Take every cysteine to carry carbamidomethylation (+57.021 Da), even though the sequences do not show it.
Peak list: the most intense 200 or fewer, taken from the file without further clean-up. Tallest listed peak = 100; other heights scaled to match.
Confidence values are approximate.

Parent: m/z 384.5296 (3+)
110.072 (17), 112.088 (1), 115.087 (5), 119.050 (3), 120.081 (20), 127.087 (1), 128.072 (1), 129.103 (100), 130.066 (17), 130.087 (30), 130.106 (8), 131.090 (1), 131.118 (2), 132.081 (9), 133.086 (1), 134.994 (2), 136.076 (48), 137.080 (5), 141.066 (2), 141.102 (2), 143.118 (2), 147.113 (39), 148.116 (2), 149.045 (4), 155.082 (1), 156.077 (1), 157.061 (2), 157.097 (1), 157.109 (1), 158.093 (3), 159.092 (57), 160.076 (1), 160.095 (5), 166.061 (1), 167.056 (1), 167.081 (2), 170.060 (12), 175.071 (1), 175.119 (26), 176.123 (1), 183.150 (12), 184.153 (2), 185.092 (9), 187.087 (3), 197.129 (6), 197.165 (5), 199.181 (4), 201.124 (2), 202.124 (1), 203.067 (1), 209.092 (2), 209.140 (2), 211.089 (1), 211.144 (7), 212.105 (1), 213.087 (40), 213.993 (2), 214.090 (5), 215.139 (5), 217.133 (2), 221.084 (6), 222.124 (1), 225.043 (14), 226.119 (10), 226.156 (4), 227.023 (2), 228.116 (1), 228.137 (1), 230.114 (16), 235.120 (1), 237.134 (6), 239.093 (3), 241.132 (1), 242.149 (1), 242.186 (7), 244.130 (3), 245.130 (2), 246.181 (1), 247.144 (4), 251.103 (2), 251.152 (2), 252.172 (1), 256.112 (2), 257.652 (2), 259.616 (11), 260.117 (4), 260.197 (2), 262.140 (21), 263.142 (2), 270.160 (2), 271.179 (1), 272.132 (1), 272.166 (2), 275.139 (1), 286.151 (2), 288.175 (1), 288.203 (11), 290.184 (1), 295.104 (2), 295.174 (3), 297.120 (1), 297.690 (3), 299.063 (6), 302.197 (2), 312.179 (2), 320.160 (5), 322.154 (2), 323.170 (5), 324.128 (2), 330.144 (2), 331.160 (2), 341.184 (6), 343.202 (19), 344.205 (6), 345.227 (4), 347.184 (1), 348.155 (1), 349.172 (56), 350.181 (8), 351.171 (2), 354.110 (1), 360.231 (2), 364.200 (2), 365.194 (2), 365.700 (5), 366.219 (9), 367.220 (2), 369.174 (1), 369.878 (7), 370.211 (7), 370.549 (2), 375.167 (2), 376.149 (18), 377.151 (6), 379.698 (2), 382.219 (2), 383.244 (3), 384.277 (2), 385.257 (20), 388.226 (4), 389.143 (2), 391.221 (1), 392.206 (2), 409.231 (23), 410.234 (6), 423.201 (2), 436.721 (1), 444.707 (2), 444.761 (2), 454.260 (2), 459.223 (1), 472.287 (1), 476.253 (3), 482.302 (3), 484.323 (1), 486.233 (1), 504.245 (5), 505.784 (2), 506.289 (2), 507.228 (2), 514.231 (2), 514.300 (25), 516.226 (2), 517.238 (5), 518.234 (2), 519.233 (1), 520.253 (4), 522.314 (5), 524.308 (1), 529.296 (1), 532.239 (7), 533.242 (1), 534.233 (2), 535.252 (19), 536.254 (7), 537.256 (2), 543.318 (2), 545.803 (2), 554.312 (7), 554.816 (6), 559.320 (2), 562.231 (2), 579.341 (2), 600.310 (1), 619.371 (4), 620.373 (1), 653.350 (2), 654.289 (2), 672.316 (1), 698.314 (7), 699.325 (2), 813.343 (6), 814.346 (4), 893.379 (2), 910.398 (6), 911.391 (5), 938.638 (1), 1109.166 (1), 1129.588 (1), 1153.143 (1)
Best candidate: LKPDYWSDK
Confidence in the match: almost certain
Mods: none; Calculated monoisotopic mass: 1150.5659 Da; Error: +1.0 ppm; Intensity explained: 42%; Bond coverage: 7 of 8; Protein match: MAX gene-associated protein (MGA, Q8IWI9); Organism: Homo sapiens; Stretches of unproven order: L1-K2
Peak identities:
147.113: y1
262.140: y2
349.172: y3
535.252: y4
698.314: y5
813.343: y6
910.398: y7
242.186: b2
129.103: y1-H2O
130.087: y1-NH3
244.130: y2-H2O
331.160: y3-H2O
517.238: y4-H2O
259.616: y4-NH3++
436.721: b7-H2O++
341.184: int KPD
376.149: int PDY
389.143: int WSD
504.245: int KPDY
562.231: int PDYW
136.076: imm. Y
159.092: imm. W
130.106: y1-H2O 13C
131.090: y1-NH3 13C
137.080: imm. Y 13C
148.116: y1 13C
160.095: imm. W 13C
260.117: y4-NH3++ 13C
263.142: y2 13C
377.151: int PDY 13C
536.254: y4 13C
537.256: y4 13C2
814.346: y6 13C

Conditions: The sample is from Homo sapiens. The protease here was trypsin. Fragmentation technique: HCD.